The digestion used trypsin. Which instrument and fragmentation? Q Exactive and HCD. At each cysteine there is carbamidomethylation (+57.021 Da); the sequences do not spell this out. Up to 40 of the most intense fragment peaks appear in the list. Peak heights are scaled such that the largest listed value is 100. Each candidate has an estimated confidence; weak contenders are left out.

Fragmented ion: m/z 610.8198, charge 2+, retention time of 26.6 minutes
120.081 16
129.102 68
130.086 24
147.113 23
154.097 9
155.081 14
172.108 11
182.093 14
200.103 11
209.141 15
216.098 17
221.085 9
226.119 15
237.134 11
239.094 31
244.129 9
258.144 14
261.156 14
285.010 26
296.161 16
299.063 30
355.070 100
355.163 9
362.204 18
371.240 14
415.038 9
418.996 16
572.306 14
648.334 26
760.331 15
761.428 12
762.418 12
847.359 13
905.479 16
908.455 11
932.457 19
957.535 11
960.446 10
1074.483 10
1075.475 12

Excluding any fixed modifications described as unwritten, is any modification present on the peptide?
Yes, this peptide has oxidation on M4.

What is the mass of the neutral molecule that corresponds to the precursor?
1219.625 Da, from (m/z − 1.00728) × 2.

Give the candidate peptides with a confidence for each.
QALM[Oxidation]LSQASQK
Estimated probability: 0.99
Competing matches: n/a

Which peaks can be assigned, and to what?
[(129.102, "y1-18"), (648.334, "y6"), (130.086, "y1-17"), (147.113, "y1"), (362.204, "y3"), (296.161, "b3-17"), (258.144, "y2-17"), (182.093, "b2-18"), (761.428, "y7"), (908.455, "y8"), (172.108, "a2"), (200.103, "b2"), (957.535, "y9-64")]